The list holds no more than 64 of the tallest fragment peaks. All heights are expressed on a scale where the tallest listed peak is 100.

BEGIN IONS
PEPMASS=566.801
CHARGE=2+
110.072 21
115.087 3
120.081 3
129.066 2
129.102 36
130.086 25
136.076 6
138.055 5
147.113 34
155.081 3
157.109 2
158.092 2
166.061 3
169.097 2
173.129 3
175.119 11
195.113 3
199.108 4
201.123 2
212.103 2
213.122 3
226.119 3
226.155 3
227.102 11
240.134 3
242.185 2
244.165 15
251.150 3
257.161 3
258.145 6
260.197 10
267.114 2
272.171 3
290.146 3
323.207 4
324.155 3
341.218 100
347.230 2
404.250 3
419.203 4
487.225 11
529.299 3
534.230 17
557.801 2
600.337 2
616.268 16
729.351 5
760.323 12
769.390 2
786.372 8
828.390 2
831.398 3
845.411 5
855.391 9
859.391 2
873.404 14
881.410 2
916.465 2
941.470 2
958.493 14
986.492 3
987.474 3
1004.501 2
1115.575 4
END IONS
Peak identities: [(147.113, "y1+ +K"), (260.197, "y2+ +L"), (347.230, "y3+ +S"), (404.250, "y4+ +G"), (487.225, "b4+"), (616.268, "b5+ +E"), (729.351, "b6+ +I"), (786.372, "b7+ +G"), (873.404, "b8+ +S"), (986.492, "b9+ +L"), (129.102, "y1-H2O+"), (130.086, "y1-NH3+"), (242.185, "y2-H2O+"), (855.391, "b8-H2O+"), (845.411, "a8+"), (958.493, "a9+"), (557.801, "parent-H2O++"), (240.134, "int(IGS-H2O)"), (258.145, "int(IGS)")]
Best match: RTNDEIGSLK - very strong
Modified residues: none
Formula: C46H81N15O18
Theoretical neutral mass: 1131.5884 Da
Backbone bonds with an ion: 6 of 9
Observed mass: 1131.587 Da
Residues the ladder does not order: R1-D4

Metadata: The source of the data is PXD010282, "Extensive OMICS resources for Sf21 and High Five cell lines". Species listed for the study: Spodoptera frugiperda and Trichoplusia ni. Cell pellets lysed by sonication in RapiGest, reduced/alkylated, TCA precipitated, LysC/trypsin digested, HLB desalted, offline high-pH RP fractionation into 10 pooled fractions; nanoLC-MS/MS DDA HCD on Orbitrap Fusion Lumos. Protein digestion was performed with trypsin. Fragments with a clear isotope pattern were recalculated as singly charged ions.